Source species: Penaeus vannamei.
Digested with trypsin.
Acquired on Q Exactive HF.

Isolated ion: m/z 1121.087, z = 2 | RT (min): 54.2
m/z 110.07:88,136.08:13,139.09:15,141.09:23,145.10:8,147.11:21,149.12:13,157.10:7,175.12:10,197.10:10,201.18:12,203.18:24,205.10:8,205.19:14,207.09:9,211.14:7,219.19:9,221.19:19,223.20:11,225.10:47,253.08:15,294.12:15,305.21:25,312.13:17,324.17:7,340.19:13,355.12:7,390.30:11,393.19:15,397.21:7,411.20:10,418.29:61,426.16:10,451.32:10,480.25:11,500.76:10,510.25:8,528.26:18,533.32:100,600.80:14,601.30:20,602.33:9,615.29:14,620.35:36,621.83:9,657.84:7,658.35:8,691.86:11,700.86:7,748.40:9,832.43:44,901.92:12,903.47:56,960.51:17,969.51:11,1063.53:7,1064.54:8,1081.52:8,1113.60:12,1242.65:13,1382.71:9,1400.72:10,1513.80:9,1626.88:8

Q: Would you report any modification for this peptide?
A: Modified: yes (an iTRAQ 8-plex tag on the N-terminus).

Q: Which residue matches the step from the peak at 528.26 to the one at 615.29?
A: The gap is 87.03, which matches serine (S), residue mass 87.03.

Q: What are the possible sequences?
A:
1. (+304.21)-IDSPDAPLEGTIISHSVW 0.99

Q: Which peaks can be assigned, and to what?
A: imm(H) (110.07); internal-SH-CO (197.10); y1 (205.10); internal-SH-H2O (207.09); internal-PL (211.14); internal-SH (225.10); internal-SHS-H2O (294.12); internal-SHS (312.13); internal-HSV (324.17); internal-PLE (340.19); a1 (390.30); internal-DAPL (397.21); internal-SHSV (411.20); b1 (418.29); y4-H2O (510.25); y4 (528.26); b2 (533.32); y5 (615.29); b3 (620.35); b5 (832.43); b6 (903.47); b16-H2O²⁺ (960.51); b16²⁺ (969.51); b8 (1113.60); b9 (1242.65); b11-H2O (1382.71); b11 (1400.72); b12 (1513.80); b13 (1626.88)

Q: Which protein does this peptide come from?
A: beta-N-acetylhexosaminidase (C7M84_019218, A0A3R7LU22), residues 52 to 69 (shared; other genes: 1).